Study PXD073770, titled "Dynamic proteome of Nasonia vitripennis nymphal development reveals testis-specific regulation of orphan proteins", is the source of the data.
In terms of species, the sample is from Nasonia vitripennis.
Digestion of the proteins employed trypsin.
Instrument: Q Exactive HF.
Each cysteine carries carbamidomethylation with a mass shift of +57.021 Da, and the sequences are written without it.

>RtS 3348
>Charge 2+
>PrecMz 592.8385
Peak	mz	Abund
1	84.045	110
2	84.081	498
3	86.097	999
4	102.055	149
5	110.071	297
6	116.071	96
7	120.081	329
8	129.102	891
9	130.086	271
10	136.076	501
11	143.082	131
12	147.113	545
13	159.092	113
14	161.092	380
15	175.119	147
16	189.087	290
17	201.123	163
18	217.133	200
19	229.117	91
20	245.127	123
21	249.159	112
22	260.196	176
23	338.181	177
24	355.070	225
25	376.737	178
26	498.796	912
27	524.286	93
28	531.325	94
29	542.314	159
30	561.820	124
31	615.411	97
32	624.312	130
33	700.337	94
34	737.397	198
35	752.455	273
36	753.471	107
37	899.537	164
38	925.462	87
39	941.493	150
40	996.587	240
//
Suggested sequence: TSPFHELLLK [99%]
Modifications: none
Molecular formula: C56H89N13O15
Calculated monoisotopic mass: 1183.6601 Da
Precursor mass error: +2.0 ppm
Explained intensity: 73%
Backbone bonds with an ion: 7 of 9
Taxon: Nasonia vitripennis
Order not shown by the fragments: E6-L8
Labelled peaks:
- immonium E-H2O, 84.045
- immonium K-NH3, 84.081
- immonium L/I, 86.097
- immonium E, 102.055
- immonium H, 110.071
- immonium F, 120.081
- y1-H2O, 129.102
- y1-NH3, 130.086
- y1, 147.113
- a2, 161.092
- b2, 189.087
- internal PF-CO, 217.133
- internal PF, 245.127
- y2, 260.196
- y6 2+, 376.737
- y8 2+, 498.796
- y9 2+, 542.314
- y5, 615.411
- internal PFHEL, 624.312
- internal PFHELL, 737.397
- y7, 899.537
- y8, 996.587